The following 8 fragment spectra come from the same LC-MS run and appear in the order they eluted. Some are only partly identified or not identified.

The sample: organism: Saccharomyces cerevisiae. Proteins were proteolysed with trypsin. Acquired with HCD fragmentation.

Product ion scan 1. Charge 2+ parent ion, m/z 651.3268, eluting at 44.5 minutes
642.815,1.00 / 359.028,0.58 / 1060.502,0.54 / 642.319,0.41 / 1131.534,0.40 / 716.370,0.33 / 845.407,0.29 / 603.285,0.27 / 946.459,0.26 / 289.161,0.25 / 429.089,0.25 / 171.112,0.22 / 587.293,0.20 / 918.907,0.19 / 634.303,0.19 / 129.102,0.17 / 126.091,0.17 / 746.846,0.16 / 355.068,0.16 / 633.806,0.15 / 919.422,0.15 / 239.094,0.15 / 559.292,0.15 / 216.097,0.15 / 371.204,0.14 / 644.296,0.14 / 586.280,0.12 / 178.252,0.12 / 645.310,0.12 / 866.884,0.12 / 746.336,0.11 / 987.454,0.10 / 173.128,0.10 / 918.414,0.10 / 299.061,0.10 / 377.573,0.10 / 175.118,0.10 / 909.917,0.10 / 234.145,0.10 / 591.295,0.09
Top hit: (+42.01)-KANTEINAENR (confidence 90%)
Annotated peaks: 175.118 y1, 289.161 y2, 603.285 y5, 716.370 y6, 845.407 y7, 946.459 y8, 1060.502 y9, 1131.534 y10, 171.112 b1, 586.280 b5, 642.319 precursor-H2O^2+, 642.815 precursor-NH3^2+, 216.097 int(NT)

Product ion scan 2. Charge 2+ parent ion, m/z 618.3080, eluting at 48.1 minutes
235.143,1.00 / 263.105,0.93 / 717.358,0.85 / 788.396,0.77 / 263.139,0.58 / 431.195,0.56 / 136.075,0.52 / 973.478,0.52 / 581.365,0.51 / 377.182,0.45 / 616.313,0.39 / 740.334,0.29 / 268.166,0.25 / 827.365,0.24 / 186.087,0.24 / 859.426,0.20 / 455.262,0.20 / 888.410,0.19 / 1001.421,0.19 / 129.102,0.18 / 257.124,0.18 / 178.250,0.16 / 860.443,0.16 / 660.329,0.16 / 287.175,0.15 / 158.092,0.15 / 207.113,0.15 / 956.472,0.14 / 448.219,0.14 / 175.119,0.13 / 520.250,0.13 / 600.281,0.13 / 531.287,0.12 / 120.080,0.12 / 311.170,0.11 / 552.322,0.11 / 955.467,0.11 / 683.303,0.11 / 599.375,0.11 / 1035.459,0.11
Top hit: YVNAATGKPAPM(+15.99) (confidence 99%)
Annotated peaks: 263.105 y2, 431.195 y4, 616.313 y6, 717.358 y7, 788.396 y8, 859.426 y9, 973.478 y10, 263.139 b2, 377.182 b3, 448.219 b4, 955.467 y10-H2O, 235.143 a2, 158.092 int(NA-CO), 186.087 int(NA), 257.124 int(NAA), 136.075 imm. Y

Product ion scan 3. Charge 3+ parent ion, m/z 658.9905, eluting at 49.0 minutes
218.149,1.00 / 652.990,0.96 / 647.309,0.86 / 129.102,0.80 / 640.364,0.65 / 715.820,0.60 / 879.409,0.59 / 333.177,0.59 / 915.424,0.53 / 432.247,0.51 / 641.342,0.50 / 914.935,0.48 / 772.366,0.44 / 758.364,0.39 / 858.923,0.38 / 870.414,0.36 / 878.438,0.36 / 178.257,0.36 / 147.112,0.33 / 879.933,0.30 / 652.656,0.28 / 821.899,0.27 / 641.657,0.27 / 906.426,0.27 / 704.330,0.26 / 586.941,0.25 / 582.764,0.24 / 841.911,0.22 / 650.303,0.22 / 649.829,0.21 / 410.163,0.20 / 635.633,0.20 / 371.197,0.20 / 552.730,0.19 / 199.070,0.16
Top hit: KQEQDQIRNEHIVDAK, carrying an aluminium ion in place of three protons (+23.958 Da) at an undetermined site (confidence 40%)
Annotated peaks: 147.112 y1, 218.149 y2, 333.177 y3, 432.247 y4, 410.163 b3, 582.764 b9^2+, 715.820 b11^2+, 772.366 b12^2+, 821.899 b13^2+, 879.409 b14^2+, 914.935 b15^2+, 129.102 y1-H2O, 915.424 y15-NH3^2+, 870.414 b14-H2O^2+, 906.426 b15-NH3^2+, 652.990 precursor-H2O^3+

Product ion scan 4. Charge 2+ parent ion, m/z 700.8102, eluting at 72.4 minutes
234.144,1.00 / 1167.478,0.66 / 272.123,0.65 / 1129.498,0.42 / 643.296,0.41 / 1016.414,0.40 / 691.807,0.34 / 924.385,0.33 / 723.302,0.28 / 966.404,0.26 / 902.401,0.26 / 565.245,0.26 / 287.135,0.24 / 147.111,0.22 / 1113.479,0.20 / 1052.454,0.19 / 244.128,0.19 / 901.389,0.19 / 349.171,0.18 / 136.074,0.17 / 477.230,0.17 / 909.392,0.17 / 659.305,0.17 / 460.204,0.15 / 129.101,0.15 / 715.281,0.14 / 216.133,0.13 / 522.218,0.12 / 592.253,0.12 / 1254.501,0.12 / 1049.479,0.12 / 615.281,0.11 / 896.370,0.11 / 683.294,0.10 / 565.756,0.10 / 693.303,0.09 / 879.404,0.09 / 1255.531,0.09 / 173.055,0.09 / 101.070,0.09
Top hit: DGVLDSVTDQDSK with a sodium ion in place of a proton (+21.982 Da) (unlocalised) (confidence 90%)
Annotated peaks: 147.111 y1, 234.144 y2, 349.171 y3, 477.230 y4, 592.253 y5, 693.303 y6, 879.404 y8, 1016.414 y9, 1129.498 y10, 565.245 y10^2+, 643.296 y12^2+, 173.055 b2, 272.123 b3, 522.218 b5, 924.385 b9, 1052.454 b10, 1167.478 b11, 1254.501 b12, 129.101 y1-H2O, 216.133 y2-H2O, 460.204 y4-NH3, 244.128 a3, 691.807 precursor-H2O^2+, 101.070 imm. Q

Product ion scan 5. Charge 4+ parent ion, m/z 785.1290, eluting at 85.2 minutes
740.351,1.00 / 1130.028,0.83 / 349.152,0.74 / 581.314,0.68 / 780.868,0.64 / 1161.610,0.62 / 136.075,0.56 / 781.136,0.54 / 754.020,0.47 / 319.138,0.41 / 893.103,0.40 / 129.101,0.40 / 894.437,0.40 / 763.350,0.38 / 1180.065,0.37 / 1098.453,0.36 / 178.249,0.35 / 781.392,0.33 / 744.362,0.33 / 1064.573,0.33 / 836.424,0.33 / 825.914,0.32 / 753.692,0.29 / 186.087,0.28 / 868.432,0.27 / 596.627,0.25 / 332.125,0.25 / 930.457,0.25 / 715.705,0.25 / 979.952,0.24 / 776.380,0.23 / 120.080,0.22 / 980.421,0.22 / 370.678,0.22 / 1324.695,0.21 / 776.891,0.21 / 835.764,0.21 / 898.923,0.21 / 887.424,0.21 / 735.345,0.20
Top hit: QGYLGNFVNN[+0.9840]EIHYYYPPVKPQGC[+71.0371]HK (confidence 40%) / QGYLGNFVN[+0.9840]NEIHYYYPPVKPQGC[+71.0371]HK (confidence 40%) / QGYLGN[+0.9840]FVNNEIHYYYPPVKPQGC[+71.0371]HK (confidence 5%)
Annotated peaks for the leading candidate: 740.351 y6, 370.678 y6^2+, 868.432 y7, 1064.573 y9, 1161.610 y10, 581.314 y10^2+, 1324.695 y11, 825.914 y13^2+, 894.437 y14^2+, 596.627 y14^3+, 1130.028 y18^2+, 753.692 y18^3+, 930.457 y23^3+, 186.087 b2, 349.152 b3, 744.362 b13^2+, 129.101 y1-H2O, 332.125 b3-NH3, 763.350 b7-NH3, 735.345 b13-H2O^2+, 979.952 b16-H2O^2+, 980.421 b16-NH3^2+, 780.868 precursor-NH3^4+, 319.138 int(GNF), 120.080 imm. F, 136.075 imm. Y, 754.020 y18^3+ isotope

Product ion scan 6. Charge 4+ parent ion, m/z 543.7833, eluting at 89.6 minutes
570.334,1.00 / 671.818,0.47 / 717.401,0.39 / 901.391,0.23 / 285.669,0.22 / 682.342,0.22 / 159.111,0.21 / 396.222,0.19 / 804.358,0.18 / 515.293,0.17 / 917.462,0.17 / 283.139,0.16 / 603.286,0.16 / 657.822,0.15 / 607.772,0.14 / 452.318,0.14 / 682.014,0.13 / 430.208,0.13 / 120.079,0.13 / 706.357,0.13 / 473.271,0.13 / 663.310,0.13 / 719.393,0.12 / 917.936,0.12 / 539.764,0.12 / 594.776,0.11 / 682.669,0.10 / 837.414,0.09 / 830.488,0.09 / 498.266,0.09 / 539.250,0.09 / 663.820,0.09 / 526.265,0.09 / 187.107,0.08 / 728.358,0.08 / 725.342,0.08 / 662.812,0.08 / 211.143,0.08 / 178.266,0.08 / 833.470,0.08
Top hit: KPILISAAEEDHIFPANLR and a calcium ion in place of two protons (+37.947 Da), position not fixed by the fragments (confidence 40%)
Annotated peaks: 570.334 y5, 285.669 y5^2+, 717.401 y6, 830.488 y7, 804.358 y14^2+, 682.014 y18^3+, 452.318 b4, 603.286 b11^2+, 671.818 b12^2+, 728.358 b13^2+, 594.776 b11-NH3^2+, 662.812 b12-H2O^2+, 663.310 b12-NH3^2+, 211.143 int(PI), 283.139 int(PAN), 396.222 int(PANL), 430.208 int(FPAN), 120.079 imm. F, 682.342 y18^3+ isotope

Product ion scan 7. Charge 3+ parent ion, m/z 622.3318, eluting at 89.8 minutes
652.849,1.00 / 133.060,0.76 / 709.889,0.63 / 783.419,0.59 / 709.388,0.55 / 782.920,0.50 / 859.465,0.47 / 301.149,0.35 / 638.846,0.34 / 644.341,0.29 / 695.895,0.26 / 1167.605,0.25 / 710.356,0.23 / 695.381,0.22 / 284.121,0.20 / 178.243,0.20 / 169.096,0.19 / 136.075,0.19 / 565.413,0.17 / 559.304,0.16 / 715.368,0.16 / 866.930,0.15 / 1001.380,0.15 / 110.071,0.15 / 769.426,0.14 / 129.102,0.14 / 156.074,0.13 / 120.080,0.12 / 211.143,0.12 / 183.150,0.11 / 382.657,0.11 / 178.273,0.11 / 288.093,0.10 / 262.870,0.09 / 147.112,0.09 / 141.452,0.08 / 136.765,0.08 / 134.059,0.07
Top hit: KPILISAAEEDHIFPAN (confidence 90%)
Annotated peaks: 133.060 y1, 301.149 y3, 565.413 b5, 1167.605 b11, 652.849 b12^2+, 709.388 b13^2+, 782.920 b14^2+, 284.121 y3-NH3, 644.341 b12-NH3^2+, 169.096 int(PA), 183.150 int(PI-CO), 211.143 int(PI), 110.071 imm. H, 120.080 imm. F, 709.889 b13^2+ isotope, 783.419 b14^2+ isotope

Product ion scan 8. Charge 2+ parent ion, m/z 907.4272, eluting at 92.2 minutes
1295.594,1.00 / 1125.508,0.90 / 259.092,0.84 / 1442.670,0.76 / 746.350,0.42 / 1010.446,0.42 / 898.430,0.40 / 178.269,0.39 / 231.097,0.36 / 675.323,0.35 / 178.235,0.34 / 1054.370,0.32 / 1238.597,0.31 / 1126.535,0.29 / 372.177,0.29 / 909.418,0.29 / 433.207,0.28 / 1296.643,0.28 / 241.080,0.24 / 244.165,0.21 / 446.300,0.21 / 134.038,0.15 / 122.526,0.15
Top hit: EEIFGLDTYAAGS(+27.99)TSPK (confidence 35%) / EEIFGLDTYAAGSTS(+27.99)PK (confidence 35%) / EEIFGLDTYAAGST(+27.99)SPK (confidence 10%)
Annotated peaks for the leading candidate: 244.165 y2, 675.323 y7, 909.418 y9, 1125.508 y11, 1238.597 y12, 1295.594 y13, 1442.670 y14, 259.092 b2, 372.177 b3, 241.080 b2-H2O, 231.097 a2, 898.430 precursor-H2O^2+, 433.207 int(FGLD)